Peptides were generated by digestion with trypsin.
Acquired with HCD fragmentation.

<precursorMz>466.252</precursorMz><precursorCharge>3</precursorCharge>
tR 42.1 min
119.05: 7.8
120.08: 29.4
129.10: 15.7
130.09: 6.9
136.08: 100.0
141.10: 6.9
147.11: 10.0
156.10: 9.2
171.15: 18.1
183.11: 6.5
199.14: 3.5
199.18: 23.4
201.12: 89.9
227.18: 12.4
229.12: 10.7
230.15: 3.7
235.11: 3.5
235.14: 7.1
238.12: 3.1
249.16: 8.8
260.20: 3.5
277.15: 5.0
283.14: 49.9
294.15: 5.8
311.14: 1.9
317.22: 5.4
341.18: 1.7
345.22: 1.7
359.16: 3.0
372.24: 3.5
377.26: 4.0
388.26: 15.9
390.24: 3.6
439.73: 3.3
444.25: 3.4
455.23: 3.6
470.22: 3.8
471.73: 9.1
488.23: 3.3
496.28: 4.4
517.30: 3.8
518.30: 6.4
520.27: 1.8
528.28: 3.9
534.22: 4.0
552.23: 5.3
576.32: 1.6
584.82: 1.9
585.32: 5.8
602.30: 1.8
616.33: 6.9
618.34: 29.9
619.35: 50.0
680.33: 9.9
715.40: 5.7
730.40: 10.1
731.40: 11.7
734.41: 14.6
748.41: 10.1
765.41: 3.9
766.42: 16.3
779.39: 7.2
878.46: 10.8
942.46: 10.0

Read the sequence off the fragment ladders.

Neutral precursor mass: 1395.734 Da, from m/z 466.252 at charge 3+.

From the C-terminus, the y series, with water plus one proton (19.018) as its origin:
y1 147.11: +128.09 = K
y2 294.15: +147.04 = M(+15.99)
y4 552.23: +258.08 = maybe E + E
y5 680.33: +128.10 = K
y6 779.39: +99.06 = V
y7 942.46: +163.07 = Y
From the last y ion to the whole peptide (MH+): 454.28 = a stretch of undetermined residues

We read the b series from the N-terminus, starting from a proton (1.007):
b2 229.12: +228.11 = perhaps D + L/I, or E + V, or M + P (order unknown)
b ion 618.34: +389.22 = a stretch of undetermined residues

Across the two ladders, b 229.12 to the complement of y 942.46: 226.17 = maybe L/I + L/I

Together the steps give [228.11][226.17]YVK[258.08]M(+15.99)K, with each open stretch written as its mass.

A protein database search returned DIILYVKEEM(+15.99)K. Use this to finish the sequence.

228.11 = DI (calculated 228.111)
226.17 = IL (calculated 226.168)
258.08 = EE (calculated 258.085)
The whole peptide comes to 1395.732 Da, against 1395.734 measured.

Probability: 99%
Peaks accounted for: {"y1": 147.11, "y2": 294.15, "y4": 552.23, "y5": 680.33, "y6": 779.39, "y7": 942.46, "y7++": 471.73, "y8++": 528.28, "y9++": 584.82, "b2": 229.12, "b5": 618.34, "y1-H2O": 129.10, "y1-NH3": 130.09, "y2-CH4SO": 230.15, "y4-CH4SO": 488.23, "y4-H2O": 534.22, "y5-CH4SO": 616.33, "y6-CH4SO": 715.40, "y7-CH4SO": 878.46, "y7-CH4SO++": 439.73, "y8-CH4SO++": 496.28, "a2": 201.12, "int. II-CO": 199.18, "int. II": 227.18, "int. LY-CO": 249.16, "int. LY": 277.15, "int. YVKE": 520.27, "imm. Y": 136.08}